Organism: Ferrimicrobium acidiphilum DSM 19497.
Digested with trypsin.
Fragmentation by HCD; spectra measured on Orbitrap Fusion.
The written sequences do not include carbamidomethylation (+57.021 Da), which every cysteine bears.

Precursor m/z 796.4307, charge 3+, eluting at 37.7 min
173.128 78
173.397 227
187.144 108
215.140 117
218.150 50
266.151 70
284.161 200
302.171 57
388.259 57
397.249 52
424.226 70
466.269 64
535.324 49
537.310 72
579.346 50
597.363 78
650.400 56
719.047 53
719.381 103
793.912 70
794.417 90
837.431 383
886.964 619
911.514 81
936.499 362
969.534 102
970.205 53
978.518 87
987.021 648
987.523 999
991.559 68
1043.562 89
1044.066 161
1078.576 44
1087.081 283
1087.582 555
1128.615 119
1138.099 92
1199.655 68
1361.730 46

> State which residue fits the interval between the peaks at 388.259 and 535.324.
gap=147.065; residue=phenylalanine (F); residue mass=147.068

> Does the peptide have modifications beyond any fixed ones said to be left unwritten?
No, nothing to report.

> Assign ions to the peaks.
a2 187.144
b2 215.140
y2 218.150
b3-H2O 284.161
b3 302.171
y4 388.259
b4-H2O 397.249
y5 535.324
b6-H2O 597.363
y14++ 793.912
y14++ iso1 794.417
y15++ 837.431
y16++ 886.964
y17++ 936.499
y18-NH3++ 978.518
y18++ 987.021
y18++ iso1 987.523
y9 991.559
y19++ 1043.562
y19++ iso1 1044.066
y20-NH3++ 1078.576
y20++ 1087.081
y20++ iso1 1087.582
y10 1128.615
y11 1199.655

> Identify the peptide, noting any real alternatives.
1) LTSITVVSCNLAHTQQVFGIAK - very high, 99%

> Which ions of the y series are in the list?
y2, y4, y5, y9, y10, y11, y14, y15, y16, y17, y18, y19 and y20.

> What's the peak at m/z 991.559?
For m/z 991.559, the assignment is y9: the last 9 residues (TQQVFGIAK), charge 1+.